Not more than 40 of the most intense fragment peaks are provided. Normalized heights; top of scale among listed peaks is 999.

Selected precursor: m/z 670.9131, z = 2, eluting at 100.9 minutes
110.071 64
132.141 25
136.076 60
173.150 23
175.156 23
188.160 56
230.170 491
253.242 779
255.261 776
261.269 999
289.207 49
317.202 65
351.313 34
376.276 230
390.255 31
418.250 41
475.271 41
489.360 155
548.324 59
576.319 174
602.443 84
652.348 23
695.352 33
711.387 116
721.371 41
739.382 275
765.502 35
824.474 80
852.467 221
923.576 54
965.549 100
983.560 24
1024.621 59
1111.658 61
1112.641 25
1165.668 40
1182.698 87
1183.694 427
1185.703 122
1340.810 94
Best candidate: [+229.1629]-STGTYILK[+229.1629]
Probability correct: 0.99
Modifications: a TMT 6/10/11-plex tag on the N-terminus and a TMT 6/10/11-plex tag on K8 | Formula: C56[13C]8H107N11[15N]2O17 | Calculated monoisotopic mass: 1339.8117 Da | Mass error: -0.0 ppm | Bonds covered: 7 of 7 | Source protein: Dynein heavy chain, axonemal (MGAL_10B021049, A0A8B6GFB5) | Protein positions: 1126-1133 | Order not fixed by the main ion series: none
Marked peaks:
376.276	y_1
489.360	y_2
602.443	y_3
765.502	y_4
923.576	y_6
1024.621	y_7
317.202	b_1
418.250	b_2
475.271	b_3
576.319	b_4
739.382	b_5
852.467	b_6
965.549	b_7
721.371	b_5-H2O
289.207	a_1
390.255	a_2
548.324	a_4
711.387	a_5
824.474	a_6
1340.810	prec
136.076	immonium Y
230.170	cleaved tag

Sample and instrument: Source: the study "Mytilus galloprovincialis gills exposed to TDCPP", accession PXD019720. This sample is of Mytilus galloprovincialis origin. The sample: run type: fraction series; material: gills; mixed conditions: control, solvent control (acetone) and TDCPP 10 µg/L at 7 and 28 days; extract: high pH reversed-phase peptide fraction; fraction: fraction 6. Proteolysis: trypsin. Note that the instrument was LTQ Orbitrap Elite.